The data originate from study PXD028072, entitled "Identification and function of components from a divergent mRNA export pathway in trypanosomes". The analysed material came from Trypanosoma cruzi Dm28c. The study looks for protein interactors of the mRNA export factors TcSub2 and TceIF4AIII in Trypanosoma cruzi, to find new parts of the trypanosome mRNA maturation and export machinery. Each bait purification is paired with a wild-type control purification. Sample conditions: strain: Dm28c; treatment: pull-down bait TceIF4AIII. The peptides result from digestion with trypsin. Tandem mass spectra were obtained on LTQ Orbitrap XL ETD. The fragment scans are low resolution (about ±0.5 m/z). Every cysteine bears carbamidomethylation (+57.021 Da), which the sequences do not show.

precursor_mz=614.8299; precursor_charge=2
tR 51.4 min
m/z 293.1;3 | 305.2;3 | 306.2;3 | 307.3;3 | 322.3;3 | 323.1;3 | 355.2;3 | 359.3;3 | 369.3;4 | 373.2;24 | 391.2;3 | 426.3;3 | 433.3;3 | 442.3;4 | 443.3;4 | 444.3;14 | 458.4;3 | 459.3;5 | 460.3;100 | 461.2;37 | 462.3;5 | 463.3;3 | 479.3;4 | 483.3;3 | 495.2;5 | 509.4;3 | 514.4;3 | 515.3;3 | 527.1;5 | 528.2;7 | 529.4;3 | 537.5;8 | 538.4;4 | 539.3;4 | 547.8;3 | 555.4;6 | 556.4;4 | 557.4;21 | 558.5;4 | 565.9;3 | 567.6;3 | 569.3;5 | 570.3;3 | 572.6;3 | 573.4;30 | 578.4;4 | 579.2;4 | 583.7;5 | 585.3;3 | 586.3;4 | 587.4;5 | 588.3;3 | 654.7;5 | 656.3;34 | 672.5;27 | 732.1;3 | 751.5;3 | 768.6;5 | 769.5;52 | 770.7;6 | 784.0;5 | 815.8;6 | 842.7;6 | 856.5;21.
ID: (fo)-ETQGLVLSPTR
P(correct): 0.85
Next best: n/a
Elemental formula: C52H89N15O19 | Calculated monoisotopic mass: 1227.6459 Da | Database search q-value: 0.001 | Protein match: Probable eukaryotic initiation factor 4A (TCDM_08391, V5ASE8) | Residues: 91-101 | Protein's organism: Trypanosoma cruzi | Precursor neutral mass: 1227.645 Da | Order not fixed by the main ion series: E1-Q3, P9-R11
Annotated peaks: 359.3 -> a3, 369.3 -> b3-H2O, 373.2 -> y3, 442.3 -> y4-H2O, 443.3 -> y4-NH3, 444.3 -> b4, 460.3 -> y4, 461.2 -> y4 M+1, 555.4 -> y5-H2O, 557.4 -> b5, 558.5 -> b5 M+1, 573.4 -> y5, 656.3 -> b6, 672.5 -> y6, 751.5 -> b7-H2O, 769.5 -> b7, 842.7 -> y8, 856.5 -> b8